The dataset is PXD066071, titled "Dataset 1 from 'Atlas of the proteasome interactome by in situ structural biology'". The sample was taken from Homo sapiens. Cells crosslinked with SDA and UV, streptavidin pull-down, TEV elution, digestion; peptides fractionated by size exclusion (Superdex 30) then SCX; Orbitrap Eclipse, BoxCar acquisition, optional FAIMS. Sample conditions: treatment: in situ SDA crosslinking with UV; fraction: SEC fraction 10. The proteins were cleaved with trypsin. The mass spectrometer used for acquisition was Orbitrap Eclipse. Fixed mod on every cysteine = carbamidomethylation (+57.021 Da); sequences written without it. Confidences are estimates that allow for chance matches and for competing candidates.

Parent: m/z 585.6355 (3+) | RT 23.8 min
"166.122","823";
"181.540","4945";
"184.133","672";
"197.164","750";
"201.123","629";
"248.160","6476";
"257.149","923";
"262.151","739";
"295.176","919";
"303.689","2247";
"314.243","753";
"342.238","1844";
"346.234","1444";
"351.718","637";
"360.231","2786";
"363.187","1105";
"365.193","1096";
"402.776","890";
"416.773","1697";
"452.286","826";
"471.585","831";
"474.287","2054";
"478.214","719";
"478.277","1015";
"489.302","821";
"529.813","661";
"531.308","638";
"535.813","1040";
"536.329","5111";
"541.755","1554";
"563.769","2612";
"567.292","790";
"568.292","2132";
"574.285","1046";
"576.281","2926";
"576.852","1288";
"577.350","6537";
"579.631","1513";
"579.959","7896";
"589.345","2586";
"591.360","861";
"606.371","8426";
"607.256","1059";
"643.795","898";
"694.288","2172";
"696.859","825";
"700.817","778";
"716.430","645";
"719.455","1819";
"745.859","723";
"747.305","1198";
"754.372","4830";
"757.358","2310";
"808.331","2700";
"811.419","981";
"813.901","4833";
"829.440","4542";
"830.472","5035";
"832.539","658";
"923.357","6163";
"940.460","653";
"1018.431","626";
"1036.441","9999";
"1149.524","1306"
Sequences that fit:
1. KLLNHILDNSEDDTK, 0.99
Molecular formula: C74H123N21O28; Calculated mass: 1753.8846 Da; Matched intensity: 60%; Bonds covered: 13 of 14; Source protein: Proteasome activator complex subunit 4 (PSME4, Q14997); Location: 874-888; Organism: Homo sapiens; Measured neutral mass: 1753.885 Da
Fragment ions: 248.160 y2; 295.176 b5-NH3++; 303.689 b5++; 351.718 b6-NH3++; 360.231 b6++; 363.187 y3; 365.193 LNH internal; 416.773 b7++; 452.286 b4-NH3; 474.287 b8++; 478.214 y4; 478.277 LLNH internal; 531.308 b9++; 579.631 prec-H2O+++; 579.959 prec-NH3+++; 589.345 b5-NH3; 606.371 b5; 607.256 y5; 643.795 y11++; 694.288 y6; 696.859 b12++; 700.817 y12++; 719.455 b6; 745.859 b13-NH3++; 754.372 b13++; 757.358 y13++; 808.331 y7; 813.901 y14++; 832.539 b7; 923.357 y8; 1018.431 y9-H2O; 1036.441 y9; 1149.524 y10